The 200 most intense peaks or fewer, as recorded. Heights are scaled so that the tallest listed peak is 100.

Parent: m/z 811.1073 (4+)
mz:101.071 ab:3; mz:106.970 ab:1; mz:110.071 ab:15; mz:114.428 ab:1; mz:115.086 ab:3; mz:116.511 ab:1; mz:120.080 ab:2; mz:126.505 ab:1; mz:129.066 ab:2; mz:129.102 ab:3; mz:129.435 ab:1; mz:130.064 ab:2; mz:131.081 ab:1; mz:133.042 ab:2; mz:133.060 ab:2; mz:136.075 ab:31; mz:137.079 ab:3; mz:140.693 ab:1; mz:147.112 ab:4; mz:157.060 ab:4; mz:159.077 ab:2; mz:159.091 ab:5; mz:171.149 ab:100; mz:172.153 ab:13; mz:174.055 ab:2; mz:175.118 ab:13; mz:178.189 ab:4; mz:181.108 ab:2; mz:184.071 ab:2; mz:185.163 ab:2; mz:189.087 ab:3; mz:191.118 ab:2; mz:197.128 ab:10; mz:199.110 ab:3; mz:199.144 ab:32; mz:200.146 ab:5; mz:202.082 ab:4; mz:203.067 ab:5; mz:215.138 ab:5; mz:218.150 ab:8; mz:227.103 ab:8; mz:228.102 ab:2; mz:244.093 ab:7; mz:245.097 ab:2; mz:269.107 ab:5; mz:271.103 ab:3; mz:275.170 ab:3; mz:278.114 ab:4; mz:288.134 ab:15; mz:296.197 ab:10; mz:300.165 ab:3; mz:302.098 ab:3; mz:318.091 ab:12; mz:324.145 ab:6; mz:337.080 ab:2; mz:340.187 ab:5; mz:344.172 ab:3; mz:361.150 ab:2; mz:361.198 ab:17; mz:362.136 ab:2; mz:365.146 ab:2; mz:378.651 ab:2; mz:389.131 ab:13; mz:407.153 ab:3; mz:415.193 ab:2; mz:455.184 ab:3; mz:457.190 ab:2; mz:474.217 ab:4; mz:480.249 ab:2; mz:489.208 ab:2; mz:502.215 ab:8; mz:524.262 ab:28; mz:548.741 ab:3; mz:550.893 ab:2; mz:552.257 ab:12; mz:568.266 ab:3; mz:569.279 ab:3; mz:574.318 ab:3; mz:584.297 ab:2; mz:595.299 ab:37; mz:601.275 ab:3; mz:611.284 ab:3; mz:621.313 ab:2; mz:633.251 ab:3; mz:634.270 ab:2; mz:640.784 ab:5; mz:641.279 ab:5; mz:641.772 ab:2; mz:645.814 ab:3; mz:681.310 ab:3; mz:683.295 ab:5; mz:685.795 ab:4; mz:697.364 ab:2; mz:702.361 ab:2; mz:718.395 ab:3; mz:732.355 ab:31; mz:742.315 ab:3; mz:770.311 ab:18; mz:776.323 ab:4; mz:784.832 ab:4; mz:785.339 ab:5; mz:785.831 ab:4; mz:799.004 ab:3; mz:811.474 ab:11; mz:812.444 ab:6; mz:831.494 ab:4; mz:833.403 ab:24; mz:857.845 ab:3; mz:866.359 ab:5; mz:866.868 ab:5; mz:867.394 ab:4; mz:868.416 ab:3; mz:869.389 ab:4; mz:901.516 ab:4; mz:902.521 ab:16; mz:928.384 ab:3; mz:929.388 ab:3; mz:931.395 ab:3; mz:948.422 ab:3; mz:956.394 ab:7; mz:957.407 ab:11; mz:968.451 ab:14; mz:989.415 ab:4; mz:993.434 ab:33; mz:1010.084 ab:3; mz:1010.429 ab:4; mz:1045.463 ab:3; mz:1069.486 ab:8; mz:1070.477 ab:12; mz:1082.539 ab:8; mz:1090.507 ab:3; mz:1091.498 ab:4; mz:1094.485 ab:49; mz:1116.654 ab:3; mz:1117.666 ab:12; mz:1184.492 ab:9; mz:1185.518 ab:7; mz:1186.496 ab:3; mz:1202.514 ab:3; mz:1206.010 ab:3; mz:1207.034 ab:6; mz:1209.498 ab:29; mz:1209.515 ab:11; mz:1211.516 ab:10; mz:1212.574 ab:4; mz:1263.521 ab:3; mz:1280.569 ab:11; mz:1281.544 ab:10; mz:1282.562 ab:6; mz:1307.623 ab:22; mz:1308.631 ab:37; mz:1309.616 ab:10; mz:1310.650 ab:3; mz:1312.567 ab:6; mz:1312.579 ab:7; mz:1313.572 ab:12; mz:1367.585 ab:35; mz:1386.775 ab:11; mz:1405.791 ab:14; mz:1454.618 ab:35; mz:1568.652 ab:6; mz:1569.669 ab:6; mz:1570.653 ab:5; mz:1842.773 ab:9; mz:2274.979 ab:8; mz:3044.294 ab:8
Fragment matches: 175.118 is y1+ +R, 361.198 is y2+ +W, 524.262 is y3+ +Y, 595.299 is y4+ +A, 732.355 is y5+ +H, 833.403 is y6+ +T, 993.434 is y7+ +C[Carbamidomethyl], 1094.485 is y8+ +T, 1209.515 is y9+ +D, 1280.569 is y10+ +A, 640.784 is y10++, 1367.585 is y11+ +S, 1454.618 is y12+ +S, 1568.652 is y13+ +N, 784.832 is y13++, 866.359 is y14++ +Y, 1206.010 is y19++, 199.144 is b2+ +VV, 968.451 is b9+, 344.172 is y2-NH3+, 1263.521 is y10-NH3+, 776.323 is y13-NH3++, 857.845 is y14-NH3++, 1842.773 is y15-NH3+, 171.149 is a2+, 131.081 is int SA-CO, 159.077 is int SA, 184.071 is int NS-H2O, 202.082 is int NS, 203.067 is int SD, 244.093 is int DQ, 269.107 is int MH, 278.114 is int YN, 302.098 is int DDA, 318.091 is int SDD, 324.145 is int HW, 365.146 is int YNS, 389.131 is int SDDA, 455.184 is int MHW, 552.257 is int HWLD, 568.266 is int LMHW, 101.071 is immonium Q, 110.071 is immonium H, 133.042 is immonium C(cam), 136.075 is immonium Y, 159.091 is immonium W, 137.079 is immonium Y isotope, 172.153 is a2+ isotope, 200.146 is b2+ isotope, 245.097 is int DQ isotope, 785.339 is y13++ isotope, 866.868 is y14++ isotope
What it could be:
#1 VVSDDALMHWLDQYNSSADTC[Carbamidomethyl]THAYWR (confident)
Modified residues: carbamidomethylation on C21 | Formula: C141H201N39O46S2 | Calculated mass: 3240.4029 Da | Explained intensity: 53% | Order not fixed by the main ion series: S3-M8, W10-Q13

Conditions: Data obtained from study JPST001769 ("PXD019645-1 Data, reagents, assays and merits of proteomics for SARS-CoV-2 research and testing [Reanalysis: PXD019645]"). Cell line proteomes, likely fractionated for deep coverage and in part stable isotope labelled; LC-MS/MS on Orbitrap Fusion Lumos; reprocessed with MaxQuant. Protein cleavage by trypsin. Instrument for these spectra: Orbitrap Fusion Lumos.